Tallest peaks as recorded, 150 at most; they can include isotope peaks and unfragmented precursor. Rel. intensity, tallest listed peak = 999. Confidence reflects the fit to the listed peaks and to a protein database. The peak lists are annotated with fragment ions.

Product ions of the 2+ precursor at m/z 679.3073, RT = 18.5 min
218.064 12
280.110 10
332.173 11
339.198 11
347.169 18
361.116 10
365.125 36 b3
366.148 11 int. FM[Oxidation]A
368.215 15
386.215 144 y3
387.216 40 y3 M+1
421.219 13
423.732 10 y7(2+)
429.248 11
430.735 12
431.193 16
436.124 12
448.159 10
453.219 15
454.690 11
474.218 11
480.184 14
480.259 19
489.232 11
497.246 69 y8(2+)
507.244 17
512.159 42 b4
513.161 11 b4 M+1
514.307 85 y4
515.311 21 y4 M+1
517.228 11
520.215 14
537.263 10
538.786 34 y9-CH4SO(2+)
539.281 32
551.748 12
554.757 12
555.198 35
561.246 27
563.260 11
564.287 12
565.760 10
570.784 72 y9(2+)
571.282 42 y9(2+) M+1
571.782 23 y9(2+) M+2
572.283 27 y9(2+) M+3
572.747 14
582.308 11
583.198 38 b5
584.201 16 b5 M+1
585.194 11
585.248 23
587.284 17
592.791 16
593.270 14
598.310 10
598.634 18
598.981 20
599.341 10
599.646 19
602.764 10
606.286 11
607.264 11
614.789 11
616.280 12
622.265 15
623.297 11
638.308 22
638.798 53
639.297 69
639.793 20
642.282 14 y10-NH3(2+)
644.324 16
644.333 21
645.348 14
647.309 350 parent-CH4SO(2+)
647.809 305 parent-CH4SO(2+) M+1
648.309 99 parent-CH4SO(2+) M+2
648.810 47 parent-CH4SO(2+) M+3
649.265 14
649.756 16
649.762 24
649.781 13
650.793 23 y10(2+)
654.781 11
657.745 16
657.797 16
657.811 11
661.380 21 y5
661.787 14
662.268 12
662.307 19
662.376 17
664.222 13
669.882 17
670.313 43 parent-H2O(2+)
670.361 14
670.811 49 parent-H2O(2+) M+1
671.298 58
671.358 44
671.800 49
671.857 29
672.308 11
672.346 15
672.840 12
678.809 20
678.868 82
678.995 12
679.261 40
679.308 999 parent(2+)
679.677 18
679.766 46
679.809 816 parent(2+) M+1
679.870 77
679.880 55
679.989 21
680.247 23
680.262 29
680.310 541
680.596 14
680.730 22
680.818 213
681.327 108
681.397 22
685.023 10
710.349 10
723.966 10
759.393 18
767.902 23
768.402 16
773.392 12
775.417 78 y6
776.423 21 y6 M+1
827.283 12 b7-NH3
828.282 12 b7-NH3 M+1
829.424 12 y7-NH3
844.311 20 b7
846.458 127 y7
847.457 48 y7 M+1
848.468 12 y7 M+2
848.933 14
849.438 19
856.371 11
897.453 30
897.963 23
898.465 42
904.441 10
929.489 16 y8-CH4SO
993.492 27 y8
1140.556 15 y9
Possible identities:
- GC[Carbamidomethyl]FM[Oxidation]ANFKPNR 99%
Modifications: carbamidomethylation on C2 and oxidation on M4 | Elemental formula: C58H88N18O16S2 | Precursor error: -4.9 ppm | Share of listed intensity explained: 57% | Bond coverage: 8 of 10 | Observed mass: 1356.600 Da | Residues the ladder does not order: P9-R11

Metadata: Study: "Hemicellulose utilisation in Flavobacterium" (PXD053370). Derived from Flavobacterium sp. F52. The sample: strain: DSM2064 (UW101); material: whole cells; medium: minimal A medium with glucose. The peptides come from proteins digested with trypsin. Instrument for these spectra: Orbitrap Fusion.